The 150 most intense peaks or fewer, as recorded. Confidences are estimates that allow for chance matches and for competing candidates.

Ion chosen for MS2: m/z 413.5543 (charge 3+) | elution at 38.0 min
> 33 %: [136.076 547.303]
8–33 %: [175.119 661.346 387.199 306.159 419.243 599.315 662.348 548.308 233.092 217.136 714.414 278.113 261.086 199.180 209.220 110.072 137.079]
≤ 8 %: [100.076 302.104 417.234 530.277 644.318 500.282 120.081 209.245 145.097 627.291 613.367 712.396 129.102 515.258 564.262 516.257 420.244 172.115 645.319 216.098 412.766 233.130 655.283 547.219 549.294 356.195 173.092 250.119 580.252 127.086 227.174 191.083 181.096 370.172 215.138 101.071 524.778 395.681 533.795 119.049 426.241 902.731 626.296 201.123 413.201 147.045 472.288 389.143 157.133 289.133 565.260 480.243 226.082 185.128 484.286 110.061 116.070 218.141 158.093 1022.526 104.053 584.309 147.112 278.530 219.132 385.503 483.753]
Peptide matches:
* ATNTHTIIPDR | near certain
Elemental formula: C52H87N17O18 | Calculated monoisotopic mass: 1237.6415 Da | Error: -0.3 ppm | Intensity explained: 20% | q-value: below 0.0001 | Measured neutral mass: 1237.641 Da | Order not fixed by the main ion series: N3-T4, P9-D10
Fragment ions: 175.119 (y1) | 387.199 (y3) | 500.282 (y4) | 613.367 (y5) | 714.414 (y6) | 426.241 (y7(2+)) | 356.195 (y9(3+)) | 584.309 (y10(2+)) | 173.092 (b2) | 626.296 (b6) | 158.093 (y1-NH3) | 417.234 (y7-H2O(2+)) | 524.778 (y9-H2O(2+)) | 370.172 (b4-H2O) | 145.097 (a2) | 110.072 (imm H)

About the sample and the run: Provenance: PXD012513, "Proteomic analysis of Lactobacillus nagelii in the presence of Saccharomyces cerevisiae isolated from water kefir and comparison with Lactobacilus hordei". Conditions of this sample: organism: Liquorilactobacillus hordei; strain: TMW 1.1822; material: whole culture cells; treatment: none (single culture); time: 10 hour; medium: water kefir medium. Digestion: trypsin. Tandem mass spectra were obtained on Q Exactive HF by means of HCD fragmentation.